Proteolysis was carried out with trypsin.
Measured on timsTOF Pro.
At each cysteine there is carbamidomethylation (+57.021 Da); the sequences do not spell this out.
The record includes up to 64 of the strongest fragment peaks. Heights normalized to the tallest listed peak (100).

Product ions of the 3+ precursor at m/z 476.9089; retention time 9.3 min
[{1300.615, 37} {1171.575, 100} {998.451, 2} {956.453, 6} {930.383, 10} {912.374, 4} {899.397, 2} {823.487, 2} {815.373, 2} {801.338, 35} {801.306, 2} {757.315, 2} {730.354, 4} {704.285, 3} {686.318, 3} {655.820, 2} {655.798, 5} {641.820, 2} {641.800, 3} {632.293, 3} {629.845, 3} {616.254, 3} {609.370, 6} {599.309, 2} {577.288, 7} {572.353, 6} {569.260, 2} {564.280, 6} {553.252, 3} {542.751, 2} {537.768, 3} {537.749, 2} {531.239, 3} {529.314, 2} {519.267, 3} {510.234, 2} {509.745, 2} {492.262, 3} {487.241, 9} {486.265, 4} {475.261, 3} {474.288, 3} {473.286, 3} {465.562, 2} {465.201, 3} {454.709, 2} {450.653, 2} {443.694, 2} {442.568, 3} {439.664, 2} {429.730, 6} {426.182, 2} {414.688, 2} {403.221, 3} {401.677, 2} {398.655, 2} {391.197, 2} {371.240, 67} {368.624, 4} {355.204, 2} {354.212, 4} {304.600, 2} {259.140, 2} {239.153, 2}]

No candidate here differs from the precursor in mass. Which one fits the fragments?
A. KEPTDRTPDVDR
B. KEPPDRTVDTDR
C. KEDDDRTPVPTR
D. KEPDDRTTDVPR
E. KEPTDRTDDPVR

Option: E; peptide: KEPTDRTDDPVR. Totals of matched b and y ions: 6 for A, 5 for B, 3 for C, 6 for D and 8 for E.

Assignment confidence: secure, 99%
Ion assignments: y3 (371.240) | y4 (486.265) | y7^2 (429.730) | y8^2 (487.241) | y9^2 (537.768) | y10 (1171.575) | y10^3 (391.197) | y11 (1300.615) | b3 (355.204) | y3-NH3 (354.212) | y8-NH3 (956.453) | y10-H2O^2 (577.288) | y11-H2O^2 (641.800) | b5-H2O (553.252) | b10-H2O^2 (569.260) | internal PTDRTD (686.318)